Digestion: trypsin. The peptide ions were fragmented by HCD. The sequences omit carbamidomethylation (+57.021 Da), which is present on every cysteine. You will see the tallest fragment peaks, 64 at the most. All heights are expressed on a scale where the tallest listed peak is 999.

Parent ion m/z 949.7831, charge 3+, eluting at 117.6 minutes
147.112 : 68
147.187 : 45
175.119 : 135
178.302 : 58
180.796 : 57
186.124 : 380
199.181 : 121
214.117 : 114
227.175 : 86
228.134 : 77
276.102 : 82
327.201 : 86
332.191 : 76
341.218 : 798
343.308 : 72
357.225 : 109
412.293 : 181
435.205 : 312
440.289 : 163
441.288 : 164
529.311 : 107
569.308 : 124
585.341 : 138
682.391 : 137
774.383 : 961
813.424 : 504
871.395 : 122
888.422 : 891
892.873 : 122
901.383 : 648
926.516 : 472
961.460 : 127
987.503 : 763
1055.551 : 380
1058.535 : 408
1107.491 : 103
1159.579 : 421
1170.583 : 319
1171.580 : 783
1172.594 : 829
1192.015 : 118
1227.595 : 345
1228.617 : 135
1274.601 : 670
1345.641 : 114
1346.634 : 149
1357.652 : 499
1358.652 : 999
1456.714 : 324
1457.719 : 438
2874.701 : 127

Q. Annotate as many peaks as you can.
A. 175.119 is y1; 186.124 is int(VN-CO); 214.117 is int(VN); 276.102 is int(M(+15.99)Q); 357.225 is b3; 435.205 is y3; 569.308 is b5; 682.391 is b6; 774.383 is y6; 813.424 is b7; 871.395 is y7-NH3; 888.422 is y7; 926.516 is b8; 987.503 is y8; 1055.551 is b9; 1058.535 is y9; 1159.579 is y10; 1227.595 is b11; 1274.601 is y11; 1345.641 is y12; 1346.634 is y12 M+1

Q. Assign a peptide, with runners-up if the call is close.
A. {"SLRPDLMIEGDM(+15.99)QADTAVNPEIMER": 0.99}

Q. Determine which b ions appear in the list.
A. b3, b5, b6, b7, b8, b9 and b11.

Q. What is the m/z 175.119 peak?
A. At m/z 175.119: y1, corresponding to the last residue (R), charge 1+.

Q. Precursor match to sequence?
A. Calculated m/z 949.7822 implies an error of +0.9 ppm.

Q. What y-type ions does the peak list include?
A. y1, y3, y6, y7, y8, y9, y10, y11 and y12.